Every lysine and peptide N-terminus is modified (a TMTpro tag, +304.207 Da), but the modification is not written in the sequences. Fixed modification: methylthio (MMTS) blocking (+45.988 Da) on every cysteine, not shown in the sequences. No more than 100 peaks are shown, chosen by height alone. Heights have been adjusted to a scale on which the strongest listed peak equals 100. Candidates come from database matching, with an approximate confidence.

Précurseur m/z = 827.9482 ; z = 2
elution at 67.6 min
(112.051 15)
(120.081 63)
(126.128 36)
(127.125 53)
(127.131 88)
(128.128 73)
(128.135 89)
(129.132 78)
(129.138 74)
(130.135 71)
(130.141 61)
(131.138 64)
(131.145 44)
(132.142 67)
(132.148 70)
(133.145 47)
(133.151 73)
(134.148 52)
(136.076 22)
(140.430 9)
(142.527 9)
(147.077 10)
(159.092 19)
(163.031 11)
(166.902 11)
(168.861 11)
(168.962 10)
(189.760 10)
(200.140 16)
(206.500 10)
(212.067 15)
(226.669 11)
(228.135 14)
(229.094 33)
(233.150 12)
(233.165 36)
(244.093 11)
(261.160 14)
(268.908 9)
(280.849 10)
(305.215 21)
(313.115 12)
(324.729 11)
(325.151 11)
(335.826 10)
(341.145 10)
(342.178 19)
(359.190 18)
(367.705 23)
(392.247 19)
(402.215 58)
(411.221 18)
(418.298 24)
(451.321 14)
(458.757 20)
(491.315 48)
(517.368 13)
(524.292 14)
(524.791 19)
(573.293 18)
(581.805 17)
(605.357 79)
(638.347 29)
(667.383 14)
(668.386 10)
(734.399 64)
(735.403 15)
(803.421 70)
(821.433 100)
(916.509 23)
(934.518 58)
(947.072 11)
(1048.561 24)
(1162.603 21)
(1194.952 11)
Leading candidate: SVNESLNNLFIT 99%
Modifications: only the fixed ones; Chemical formula: C67[13C]7H120N16[15N]2O24; Theoretical neutral mass: 1653.8898 Da; Explained intensity: 76%; Bonds covered: 9 of 11; Protein: Clathrin heavy chain 1 (CLTC, Q00610); Protein's organism: Homo sapiens; Peptide ends: one end was not made by the enzyme; Residues the ladder does not order: L9-F10, I11-T12
Ion assignments: 120.08 is imm F, 126.13 is reporter ion, 127.13 is reporter ion, 127.13 is reporter ion, 128.13 is reporter ion, 128.14 is reporter ion, 129.13 is reporter ion, 129.14 is reporter ion, 130.14 is reporter ion, 130.14 is reporter ion, 131.14 is reporter ion, 131.15 is reporter ion, 132.14 is reporter ion, 132.15 is reporter ion, 133.15 is reporter ion, 133.15 is reporter ion, 134.15 is reporter ion, 200.14 is internal LN-CO, 228.14 is internal LN, 229.09 is internal NN, 233.15 is y2+, 233.17 is internal LF-CO, 244.09 is internal NE, 261.16 is internal LF, 305.22 is cleaved tag, 342.18 is internal LNN, 392.25 is b1+, 491.32 is b2+, 605.36 is b3+, 734.40 is b4+, 735.40 is b4+ 13C, 803.42 is b5-H2O+, 821.43 is b5+, 916.51 is b6-H2O+, 934.52 is b6+, 1048.56 is b7+, 1162.60 is b8+

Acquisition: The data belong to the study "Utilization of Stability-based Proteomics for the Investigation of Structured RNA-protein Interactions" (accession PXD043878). The sample material stems from Homo sapiens. The sample: strain: LNCaP; material: nuclear lysate. Digestion: trypsin. Fragmentation by HCD; spectra measured on Orbitrap Exploris 480.